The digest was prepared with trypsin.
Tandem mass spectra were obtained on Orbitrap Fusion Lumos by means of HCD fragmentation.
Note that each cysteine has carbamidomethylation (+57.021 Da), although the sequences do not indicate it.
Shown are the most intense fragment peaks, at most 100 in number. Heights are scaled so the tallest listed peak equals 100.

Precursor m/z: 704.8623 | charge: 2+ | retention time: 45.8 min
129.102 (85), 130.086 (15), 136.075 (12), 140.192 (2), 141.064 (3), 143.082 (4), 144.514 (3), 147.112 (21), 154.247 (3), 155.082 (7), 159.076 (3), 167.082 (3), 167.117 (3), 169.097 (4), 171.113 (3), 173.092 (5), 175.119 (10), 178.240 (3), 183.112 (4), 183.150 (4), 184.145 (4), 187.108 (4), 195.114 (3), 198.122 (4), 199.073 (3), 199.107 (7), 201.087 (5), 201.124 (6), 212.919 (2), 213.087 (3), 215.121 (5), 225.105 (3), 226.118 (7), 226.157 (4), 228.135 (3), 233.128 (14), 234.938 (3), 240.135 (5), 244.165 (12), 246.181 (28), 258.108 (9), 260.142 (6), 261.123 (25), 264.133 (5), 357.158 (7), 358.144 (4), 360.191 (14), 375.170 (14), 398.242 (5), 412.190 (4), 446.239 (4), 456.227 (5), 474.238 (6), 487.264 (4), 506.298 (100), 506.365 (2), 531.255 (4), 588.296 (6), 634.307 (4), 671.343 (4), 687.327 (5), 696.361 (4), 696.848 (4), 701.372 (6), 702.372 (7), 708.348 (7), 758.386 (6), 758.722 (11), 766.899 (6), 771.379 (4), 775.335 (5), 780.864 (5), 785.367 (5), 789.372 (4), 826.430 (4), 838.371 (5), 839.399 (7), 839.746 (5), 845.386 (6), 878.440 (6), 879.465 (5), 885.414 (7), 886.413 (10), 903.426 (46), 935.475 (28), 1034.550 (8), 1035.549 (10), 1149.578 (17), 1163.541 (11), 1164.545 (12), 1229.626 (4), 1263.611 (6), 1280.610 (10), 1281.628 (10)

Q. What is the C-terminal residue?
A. Lysine (K).

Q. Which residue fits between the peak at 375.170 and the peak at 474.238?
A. The gap equals 99.068 and corresponds to valine (V), which has a residue mass of 99.068.

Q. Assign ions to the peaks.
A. 147.112 y1; 246.181 y2; 506.298 y4; 708.348 y6; 935.475 y9; 1034.550 y10; 1149.578 y11; 1280.610 y12; 260.142 b2; 375.170 b3; 474.238 b4; 531.255 b5; 701.372 b7; 903.426 b9; 1163.541 b11; 129.102 y1-H2O; 130.086 y1-NH3; 357.158 b3-H2O; 358.144 b3-NH3; 456.227 b4-H2O; 771.379 b8-NH3; 885.414 b9-H2O; 446.239 a4; 171.113 internal-GL; 183.112 internal-LS-H2O; 201.124 internal-LS; 213.087 internal-DP; 228.135 internal-GGL; 233.128 internal-PY-CO; 261.123 internal-PY; 360.191 internal-PYV; 136.075 Imm-Y; 1035.549 y10 isotope; 1164.545 b11 isotope

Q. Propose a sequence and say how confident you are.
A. KMDVGGLSDPYVK
Certainty: high, 99%